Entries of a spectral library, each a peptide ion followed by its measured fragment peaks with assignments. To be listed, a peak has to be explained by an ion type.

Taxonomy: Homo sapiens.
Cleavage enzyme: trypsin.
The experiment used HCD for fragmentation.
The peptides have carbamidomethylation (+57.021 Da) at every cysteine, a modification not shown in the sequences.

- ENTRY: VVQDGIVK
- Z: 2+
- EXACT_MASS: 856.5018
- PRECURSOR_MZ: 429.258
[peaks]
129.10, 247 "y1-H2O"
130.09, 62 "y1-NH3"
147.11, 206 "y1"
171.15, 1000 "a2"
199.14, 125 "b2"
246.18, 202 "y2"
301.11, 159 "int. QDG"
359.26, 38 "y3"
400.18, 58 "int. VQDG"
414.20, 128 "int. QDGI"
416.29, 217 "y4"
531.31, 155 "y5"
641.36, 139 "y6-H2O"
642.35, 317 "y6-NH3"
659.37, 369 "y6"
758.44, 170 "y7"
//
Posterior probability: 99%

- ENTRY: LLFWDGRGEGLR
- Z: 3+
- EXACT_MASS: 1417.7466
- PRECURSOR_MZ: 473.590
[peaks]
112.09, 29 "imm(R-NH3)"
120.08, 638 "imm(F)"
158.09, 71 "y1-NH3"
159.09, 226 "imm(W)"
175.12, 398 "y1"
199.18, 648 "a2"
227.18, 164 "b2"
306.16, 120 "int. FW-CO"
334.15, 46 "int. FW"
345.22, 122 "y3"
372.71, 855 "y7²⁺"
430.22, 158 "y8²⁺"
514.75, 46 "y9-NH3²⁺"
523.26, 357 "y9²⁺"
531.29, 113 "y5"
588.29, 106 "y10-NH3²⁺"
596.80, 1000 "y10²⁺"
653.34, 304 "y11²⁺"
727.39, 112 "y7-NH3"
842.41, 235 "y8-NH3"
1028.50, 96 "y9-NH3"
//
Posterior probability: 99%